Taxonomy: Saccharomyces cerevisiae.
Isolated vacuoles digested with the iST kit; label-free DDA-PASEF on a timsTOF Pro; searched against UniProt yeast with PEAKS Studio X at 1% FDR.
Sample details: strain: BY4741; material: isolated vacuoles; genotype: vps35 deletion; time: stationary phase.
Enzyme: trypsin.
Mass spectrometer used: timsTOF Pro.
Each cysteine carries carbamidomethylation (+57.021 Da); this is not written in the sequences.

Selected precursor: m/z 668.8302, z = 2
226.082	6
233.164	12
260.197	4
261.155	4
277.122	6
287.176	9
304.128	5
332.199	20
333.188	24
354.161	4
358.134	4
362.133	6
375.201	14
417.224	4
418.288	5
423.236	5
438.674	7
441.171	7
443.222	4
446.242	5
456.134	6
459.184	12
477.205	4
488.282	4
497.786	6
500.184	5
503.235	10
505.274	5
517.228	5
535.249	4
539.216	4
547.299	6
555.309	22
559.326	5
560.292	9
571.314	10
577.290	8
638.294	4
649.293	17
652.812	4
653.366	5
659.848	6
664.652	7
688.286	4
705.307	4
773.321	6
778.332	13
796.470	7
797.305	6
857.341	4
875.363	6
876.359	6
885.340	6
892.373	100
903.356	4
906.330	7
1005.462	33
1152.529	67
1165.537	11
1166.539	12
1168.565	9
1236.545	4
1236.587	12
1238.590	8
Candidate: AIFINENSDWK
Confidence: 99%
Mods: none
Molecular formula: C61H89N15O19
Calculated mass: 1335.6459 Da
Error: -0.1 ppm
Share of listed intensity explained: 50%
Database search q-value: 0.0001
From protein: Protein kinase-like protein SCY1 (SCY1, P53009)
Organism: Saccharomyces cerevisiae
Neutral mass: 1335.646 Da
Stretches of unproven order: A1-I2, S8-D9, W10-K11
Peaks accounted for:
m/z 332.199: b3
m/z 333.188: y2
m/z 358.134: int NEN
m/z 375.201: int FIN
m/z 488.282: int IFIN
m/z 503.235: y8++
m/z 535.249: y4
m/z 559.326: b5
m/z 649.293: y5
m/z 778.332: y6
m/z 875.363: y7-NH3
m/z 876.359: y7-NH3 isotope
m/z 892.373: y7
m/z 1005.462: y8
m/z 1152.529: y9